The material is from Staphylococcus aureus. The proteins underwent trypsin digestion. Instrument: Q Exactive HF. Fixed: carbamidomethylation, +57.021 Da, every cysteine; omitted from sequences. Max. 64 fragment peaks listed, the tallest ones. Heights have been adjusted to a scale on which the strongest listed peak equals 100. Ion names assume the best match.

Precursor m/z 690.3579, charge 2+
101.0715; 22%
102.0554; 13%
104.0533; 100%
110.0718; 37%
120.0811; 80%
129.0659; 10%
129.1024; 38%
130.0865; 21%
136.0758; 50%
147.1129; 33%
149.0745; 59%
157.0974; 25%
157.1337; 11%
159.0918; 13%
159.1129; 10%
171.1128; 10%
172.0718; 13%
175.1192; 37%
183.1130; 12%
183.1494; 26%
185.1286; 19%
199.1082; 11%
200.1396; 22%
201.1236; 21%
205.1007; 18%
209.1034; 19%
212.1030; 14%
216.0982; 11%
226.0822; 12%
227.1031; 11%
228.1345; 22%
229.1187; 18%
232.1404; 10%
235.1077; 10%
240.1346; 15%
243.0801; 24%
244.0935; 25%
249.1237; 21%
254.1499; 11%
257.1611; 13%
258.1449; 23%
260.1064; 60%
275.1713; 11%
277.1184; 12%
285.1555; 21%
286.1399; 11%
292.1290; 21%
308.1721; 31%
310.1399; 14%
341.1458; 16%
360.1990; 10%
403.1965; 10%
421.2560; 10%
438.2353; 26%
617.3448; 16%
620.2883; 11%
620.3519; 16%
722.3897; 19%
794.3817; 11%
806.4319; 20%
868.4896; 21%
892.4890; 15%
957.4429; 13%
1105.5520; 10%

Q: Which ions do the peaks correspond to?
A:
101.07 → Q immonium
104.05 → M immonium
129.10 → y1-H2O
130.09 → y1-NH3
136.08 → Y immonium
147.11 → y1
228.13 → int GIG
243.08 → b2-NH3
257.16 → y2-H2O
258.14 → y2-NH3
260.11 → b2
275.17 → y2
285.16 → int IGN
286.14 → int LDG
438.24 → y3
722.39 → y6
892.49 → y8

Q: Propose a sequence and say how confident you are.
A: MQLDGIGNLYQK
Confidence: 90%